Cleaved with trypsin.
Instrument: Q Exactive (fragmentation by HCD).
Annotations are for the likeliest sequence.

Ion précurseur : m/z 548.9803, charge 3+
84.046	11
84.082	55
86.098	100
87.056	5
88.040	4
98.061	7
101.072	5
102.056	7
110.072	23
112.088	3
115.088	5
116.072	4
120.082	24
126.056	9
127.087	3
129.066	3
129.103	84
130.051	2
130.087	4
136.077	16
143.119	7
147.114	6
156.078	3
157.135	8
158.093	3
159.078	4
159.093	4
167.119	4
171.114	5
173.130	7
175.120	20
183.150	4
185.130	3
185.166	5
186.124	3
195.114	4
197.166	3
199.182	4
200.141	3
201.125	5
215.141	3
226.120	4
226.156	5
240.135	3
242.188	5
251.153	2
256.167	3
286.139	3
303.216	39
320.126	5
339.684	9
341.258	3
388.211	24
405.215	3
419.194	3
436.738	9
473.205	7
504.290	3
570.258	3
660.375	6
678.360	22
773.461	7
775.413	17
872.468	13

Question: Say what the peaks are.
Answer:
175.120	y1 +R
303.216	y2 +K
678.360	y5 +PYD
339.684	y5(2+)
775.413	y6 +P
388.211	y6(2+)
872.468	y7 +P
436.738	y7(2+)
242.188	b2 +LK
341.258	b3 +V
660.375	b6 +FDG
773.461	b7 +I
158.093	y1-NH3
143.119	int(GI-CO)
167.119	int(PP-CO)
171.114	int(GI)
195.114	int(PP)
286.139	int(DGI)
320.126	int(FDG)
419.194	int(VFDG)
473.205	int(PPYD)
570.258	int(PPPYD)
84.082	immonium K-NH3
86.098	immonium L/I
88.040	immonium D
112.088	immonium R-NH3
120.082	immonium F
136.077	immonium Y

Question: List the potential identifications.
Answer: LKVFDGIPPPYDKR [confident, 99%]

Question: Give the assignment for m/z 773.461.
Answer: m/z 773.461: b7, the first 7 residues (LKVFDGI), charge 1+.

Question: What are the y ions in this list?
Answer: y1, y2, y5, y6 and y7.

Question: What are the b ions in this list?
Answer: b2, b3, b6 and b7.

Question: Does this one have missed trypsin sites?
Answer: The chain stayed uncut after K2 and K13, which makes 2.